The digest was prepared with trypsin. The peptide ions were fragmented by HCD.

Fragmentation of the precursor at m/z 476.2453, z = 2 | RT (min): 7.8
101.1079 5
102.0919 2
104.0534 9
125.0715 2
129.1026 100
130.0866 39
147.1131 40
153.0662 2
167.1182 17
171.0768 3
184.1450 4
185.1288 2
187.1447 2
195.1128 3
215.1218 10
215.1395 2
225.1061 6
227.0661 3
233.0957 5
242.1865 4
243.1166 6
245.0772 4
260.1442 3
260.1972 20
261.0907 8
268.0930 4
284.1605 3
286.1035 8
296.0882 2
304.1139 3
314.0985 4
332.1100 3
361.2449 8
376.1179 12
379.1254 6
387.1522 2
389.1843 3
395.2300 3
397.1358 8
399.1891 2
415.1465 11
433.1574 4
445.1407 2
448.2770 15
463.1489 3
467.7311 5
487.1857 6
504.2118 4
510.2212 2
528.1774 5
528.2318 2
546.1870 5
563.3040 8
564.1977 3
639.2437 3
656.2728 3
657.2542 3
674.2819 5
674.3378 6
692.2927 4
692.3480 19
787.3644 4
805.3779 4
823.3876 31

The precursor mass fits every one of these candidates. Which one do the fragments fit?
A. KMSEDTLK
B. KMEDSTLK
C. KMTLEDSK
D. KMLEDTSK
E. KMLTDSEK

It is B, KMEDSTLK. b and y ions matched to peaks: 8 for A, 12 for B, 5 for C, 5 for D and 5 for E.

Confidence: very high
Fragment assignments: 147.1131 is y1+, 260.1972 is y2+, 361.2449 is y3+, 448.2770 is y4+, 563.3040 is y5+, 692.3480 is y6+, 823.3876 is y7+, 260.1442 is b2+, 389.1843 is b3+, 504.2118 is b4+, 692.2927 is b6+, 805.3779 is b7+, 129.1026 is y1-H2O+, 130.0866 is y1-NH3+, 242.1865 is y2-H2O+, 674.3378 is y6-H2O+, 243.1166 is b2-NH3+, 487.1857 is b4-NH3+, 674.2819 is b6-H2O+, 787.3644 is b7-H2O+, 101.1079 is a1+, 467.7311 is p-NH3++, 187.1447 is int. TL-CO, 215.1395 is int. TL, 227.0661 is int. ED-H2O, 233.0957 is int. ME-CO, 245.0772 is int. ED, 261.0907 is int. ME, 286.1035 is int. DST-H2O, 304.1139 is int. DST, 314.0985 is int. EDS-H2O, 332.1100 is int. EDS, 376.1179 is int. MED, 433.1574 is int. EDST, 463.1489 is int. MEDS, 104.0534 is imm. M